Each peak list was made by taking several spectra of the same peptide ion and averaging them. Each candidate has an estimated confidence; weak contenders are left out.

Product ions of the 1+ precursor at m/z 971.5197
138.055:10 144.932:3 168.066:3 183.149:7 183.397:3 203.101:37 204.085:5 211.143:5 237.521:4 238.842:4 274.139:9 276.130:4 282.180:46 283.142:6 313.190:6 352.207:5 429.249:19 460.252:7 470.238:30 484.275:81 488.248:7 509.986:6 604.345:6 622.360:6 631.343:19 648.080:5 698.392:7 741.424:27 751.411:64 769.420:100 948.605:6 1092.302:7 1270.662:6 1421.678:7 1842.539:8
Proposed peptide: GPSVFPLAPS
How sure: fairly confident
Formula: C46H70N10O13; Calculated monoisotopic mass: 970.5124 Da; Cleavages seen: 4 of 9; Order not shown by the fragments: G1-V4, P6-L7, P9-S10
Fragment annotation:
183.149 → PL-CO internal
203.101 → y2
211.143 → PL internal
274.139 → y3
282.180 → PLA internal
429.249 → FPLA internal
460.252 → a5
470.238 → b5-H2O
484.275 → y5
488.248 → b5
631.343 → y6
698.392 → b7
741.424 → a8
751.411 → b8-H2O
769.420 → b8

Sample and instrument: Ion dissociation was performed by HCD.